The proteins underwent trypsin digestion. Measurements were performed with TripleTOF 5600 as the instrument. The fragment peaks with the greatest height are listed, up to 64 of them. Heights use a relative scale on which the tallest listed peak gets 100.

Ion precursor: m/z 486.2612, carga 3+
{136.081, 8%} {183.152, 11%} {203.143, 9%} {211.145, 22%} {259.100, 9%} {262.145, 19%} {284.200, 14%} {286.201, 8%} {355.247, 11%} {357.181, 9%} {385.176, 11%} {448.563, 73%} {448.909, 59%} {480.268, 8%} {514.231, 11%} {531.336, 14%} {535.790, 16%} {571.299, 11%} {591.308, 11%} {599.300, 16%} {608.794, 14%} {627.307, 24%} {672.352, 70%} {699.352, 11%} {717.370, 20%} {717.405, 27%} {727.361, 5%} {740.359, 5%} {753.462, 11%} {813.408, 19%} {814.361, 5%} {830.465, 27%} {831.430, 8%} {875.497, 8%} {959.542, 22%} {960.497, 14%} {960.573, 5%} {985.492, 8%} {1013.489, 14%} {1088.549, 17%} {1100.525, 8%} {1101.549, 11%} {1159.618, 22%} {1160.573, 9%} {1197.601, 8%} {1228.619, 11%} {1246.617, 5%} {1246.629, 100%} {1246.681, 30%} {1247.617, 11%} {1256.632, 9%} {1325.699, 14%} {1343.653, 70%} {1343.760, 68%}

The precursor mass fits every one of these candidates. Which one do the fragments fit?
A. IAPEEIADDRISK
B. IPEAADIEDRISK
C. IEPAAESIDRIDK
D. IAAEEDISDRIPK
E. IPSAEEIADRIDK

The answer is E, IPSAEEIADRIDK.

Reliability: 99%
Peak labels: y11 (1246.629); y12+++ (448.563); y12 (1343.653); y12++ (672.352); y6 (717.405); y7 (830.465); b6 (627.307); b2 (211.145); y10 (1159.618); y8 (959.542); y2 (262.145); y9 (1088.549); y9-H2O++ (535.790); y4 (531.336); y12-H2O (1325.699); y10-H2O++ (571.299); y6-H2O (699.352); y11-H2O (1228.619); a2 (183.152); int. PSAE (385.176); y11 isotope (1247.617); int. EE (259.100); y8++ (480.268); b7 (740.359)